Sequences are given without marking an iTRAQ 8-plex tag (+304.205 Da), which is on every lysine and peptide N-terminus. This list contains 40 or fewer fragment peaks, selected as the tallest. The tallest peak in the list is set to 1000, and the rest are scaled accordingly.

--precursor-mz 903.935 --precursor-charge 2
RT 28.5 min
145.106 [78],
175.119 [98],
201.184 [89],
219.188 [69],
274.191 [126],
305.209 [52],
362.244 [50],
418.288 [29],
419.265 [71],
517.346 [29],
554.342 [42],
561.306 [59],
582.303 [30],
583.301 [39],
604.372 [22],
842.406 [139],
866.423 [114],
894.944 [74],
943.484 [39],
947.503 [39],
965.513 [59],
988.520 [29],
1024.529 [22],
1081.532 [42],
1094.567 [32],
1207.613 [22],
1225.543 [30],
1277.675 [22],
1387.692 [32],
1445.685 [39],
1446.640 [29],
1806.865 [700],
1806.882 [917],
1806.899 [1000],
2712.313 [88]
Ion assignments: 175.119 y_1 +R | 274.191 y_2 +V | 561.306 y_5 +SAE | 866.423 y_8 +TGF | 965.513 y_9 +V | 1094.567 y_10 +E | 1445.685 y_13 +GYM | 362.244 b_1 +G | 419.265 b_2 +G | 842.406 b_5 +YME | 947.503 y_9-H2O | 1024.529 b_7-H2O | 1081.532 b_8-H2O | 894.944 parent-H2O 2+
Likeliest peptide: GGYMEVTGFSAEVR
Confidence: high, 99%
PTMs: only the fixed ones
Chemical formula: C72[13C]7H123N20[15N]O25S
Bond coverage: 8 of 13
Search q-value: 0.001

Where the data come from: Sample species: Arachis hypogaea. Experimental condition: run type: fraction series; material: shell; extract: high-pH reversed-phase peptide fraction; itraq channels: mixed treatment conditions. Peptides were produced with trypsin as the protease. The instrument used was TripleTOF 5600.